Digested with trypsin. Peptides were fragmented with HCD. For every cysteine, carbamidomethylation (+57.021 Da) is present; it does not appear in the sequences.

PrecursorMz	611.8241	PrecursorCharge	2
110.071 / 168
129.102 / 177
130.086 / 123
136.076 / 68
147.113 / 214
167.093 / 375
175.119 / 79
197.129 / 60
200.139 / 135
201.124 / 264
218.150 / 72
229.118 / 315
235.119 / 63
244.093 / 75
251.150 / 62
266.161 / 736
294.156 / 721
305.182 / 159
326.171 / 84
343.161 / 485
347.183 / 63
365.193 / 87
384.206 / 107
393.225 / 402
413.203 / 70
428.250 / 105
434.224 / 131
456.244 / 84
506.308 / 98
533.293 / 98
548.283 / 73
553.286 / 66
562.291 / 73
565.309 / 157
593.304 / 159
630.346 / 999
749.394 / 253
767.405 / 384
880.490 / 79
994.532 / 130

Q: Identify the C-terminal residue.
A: K, that is, lysine.

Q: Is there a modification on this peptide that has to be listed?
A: Yes. Modification(s): deamidation on Q2.

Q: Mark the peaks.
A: {"Imm-H": 110.071, "y1-H2O": 129.102, "y1-NH3": 130.086, "y1": 147.113, "PV internal": 197.129, "y2-H2O": 200.139, "a2": 201.124, "y2": 218.150, "b2": 229.118, "HP internal": 235.119, "Q[Deamidated]N internal": 244.093, "IH internal": 251.150, "y3": 305.182, "PVE internal": 326.171, "b3": 343.161, "NIH internal": 365.193, "y7++": 384.206, "PVES internal": 413.203, "a4": 428.250, "y4": 434.224, "b4": 456.244, "y5": 533.293, "y10-H2O++": 553.286, "y10++": 562.291, "a5": 565.309, "b5": 593.304, "y6": 630.346, "y7-H2O": 749.394, "y7": 767.405, "y8": 880.490, "y9": 994.532}

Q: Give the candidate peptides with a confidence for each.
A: VQ[Deamidated]NIHPVESAK (near certain, 99%)

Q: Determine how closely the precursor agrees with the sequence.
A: Calculation gives m/z 611.8250, hence an error of -1.4 ppm.

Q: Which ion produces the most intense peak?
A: The signal at m/z 630.346 is annotated y6: the last 6 residues (PVESAK), charge 1+.

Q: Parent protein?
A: Nucleobindin-2 (NUCB2, P80303), residues 34 to 44.

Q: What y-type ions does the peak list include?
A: y1, y2, y3, y4, y5, y6, y7, y8, y9 and y10.